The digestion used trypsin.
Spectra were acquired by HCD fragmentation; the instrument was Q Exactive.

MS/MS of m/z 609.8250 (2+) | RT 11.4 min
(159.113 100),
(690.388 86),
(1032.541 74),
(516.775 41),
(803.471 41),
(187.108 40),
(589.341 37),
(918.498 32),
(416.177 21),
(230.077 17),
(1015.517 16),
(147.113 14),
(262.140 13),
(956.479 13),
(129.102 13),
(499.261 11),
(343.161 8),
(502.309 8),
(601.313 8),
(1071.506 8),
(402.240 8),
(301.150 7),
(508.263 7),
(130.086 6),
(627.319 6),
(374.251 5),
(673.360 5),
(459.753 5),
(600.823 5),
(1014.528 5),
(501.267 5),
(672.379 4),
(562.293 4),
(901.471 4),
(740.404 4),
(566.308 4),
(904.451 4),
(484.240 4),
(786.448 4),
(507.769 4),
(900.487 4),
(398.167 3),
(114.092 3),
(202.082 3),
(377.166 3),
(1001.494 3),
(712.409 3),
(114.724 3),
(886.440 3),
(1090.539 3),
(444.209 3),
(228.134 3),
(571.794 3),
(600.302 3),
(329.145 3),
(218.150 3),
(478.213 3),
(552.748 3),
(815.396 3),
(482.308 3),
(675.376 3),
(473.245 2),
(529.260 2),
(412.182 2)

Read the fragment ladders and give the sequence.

A neutral mass of 1217.635 Da follows from the precursor at m/z 609.8250 with charge 2+.

The y series is read from the C-terminus and starts from water plus a proton (19.018):
y1 147.113: +128.095 = K
y2 218.150: +71.037 = A
y3 374.251: +156.101 = R
y4 502.309: +128.058 = Q
y5 589.341: +87.032 = S
y6 690.388: +101.047 = T
y7 803.471: +113.083 = L/I
y8 918.498: +115.027 = D
y9 1032.541: +114.043 = N
Step from the last y ion to MH+: 186.10 = possibly S + V (order not shown)

b series, read from the N-terminus, starting from a proton (1.007):
b2 187.108: +186.101 = possibly S + V (order not shown)
b3 301.150: +114.042 = N
b4 416.177: +115.027 = D
b5 529.260: +113.083 = L/I
b(n) 1001.494: +472.234 = a gap, not read here
Subtract the last b ion from the whole peptide (MH+, less water): 199.14 = possibly A + K (order not shown)

Reading, N- to C-terminus: (186.101 Da)NDLTSQRAK (unresolved stretches are given as masses). Read L as L or I.

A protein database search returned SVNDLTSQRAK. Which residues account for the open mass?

SV weighs 186.100, for the gap of 186.101.
Its calculated mass is 1217.636 Da, and the precursor gives 1217.635.

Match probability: 0.99
Fragment ions: a2+ 159.113; y6+ 690.388; y9+ 1032.541; y9++ 516.775; y7+ 803.471; b2+ 187.108; y5+ 589.341; y8+ 918.498; b4+ 416.177; internal-ND 230.077; y9-NH3+ 1015.517; y1+ 147.113; y1-H2O+ 129.102; internal-NDL 343.161; y4+ 502.309; precursor-NH3++ 601.313; y7++ 402.240; b3+ 301.150; y9-NH3++ 508.263; y1-NH3+ 130.086; y3+ 374.251; y6-NH3+ 673.360; y8++ 459.753; precursor-H2O++ 600.823; y9-H2O+ 1014.528; a5+ 501.267; y6-H2O+ 672.379; y8-NH3+ 901.471; y10++ 566.308; y7-NH3+ 786.448; y9-H2O++ 507.769; y8-H2O+ 900.487; b4-H2O+ 398.167; internal-ND-CO 202.082; b9+ 1001.494; internal-NDLT 444.209; internal-VND 329.145; y2+ 218.150; internal-TSQR 473.245; b5+ 529.260